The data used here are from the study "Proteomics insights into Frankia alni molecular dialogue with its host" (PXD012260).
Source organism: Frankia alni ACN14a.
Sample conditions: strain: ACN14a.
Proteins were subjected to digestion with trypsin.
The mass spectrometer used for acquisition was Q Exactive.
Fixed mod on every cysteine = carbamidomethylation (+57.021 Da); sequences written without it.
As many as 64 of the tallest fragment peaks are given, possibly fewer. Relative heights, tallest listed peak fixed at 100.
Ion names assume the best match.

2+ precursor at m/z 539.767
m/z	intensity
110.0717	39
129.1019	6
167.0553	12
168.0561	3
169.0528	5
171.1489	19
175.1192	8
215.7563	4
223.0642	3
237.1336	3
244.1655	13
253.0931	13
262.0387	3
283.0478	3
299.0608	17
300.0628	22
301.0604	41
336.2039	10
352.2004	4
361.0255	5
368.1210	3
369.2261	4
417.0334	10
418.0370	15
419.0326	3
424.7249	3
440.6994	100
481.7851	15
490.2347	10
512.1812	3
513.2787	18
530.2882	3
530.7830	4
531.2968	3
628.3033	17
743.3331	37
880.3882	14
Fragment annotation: 440.70 [y8++], 110.07 [imm(H)], 743.33 [y7], 171.15 [a2], 513.28 [y5], 628.30 [y6], 880.39 [y8], 253.09 [int HD], 336.20 [b3], 490.23 [y9++], 175.12 [y1], 369.23 [y3], 352.20 [y3-NH3], 237.13 [int VH], 368.12 [int HDD]
Interpretation: VVHDDGSPPR - firm
Explained intensity: 61%; Bond coverage: 7 of 9; From protein: Uncharacterized protein (FRAAL4190, Q0RI40); Observed mass: 1077.519 Da; Order not fixed by the main ion series: G6-S7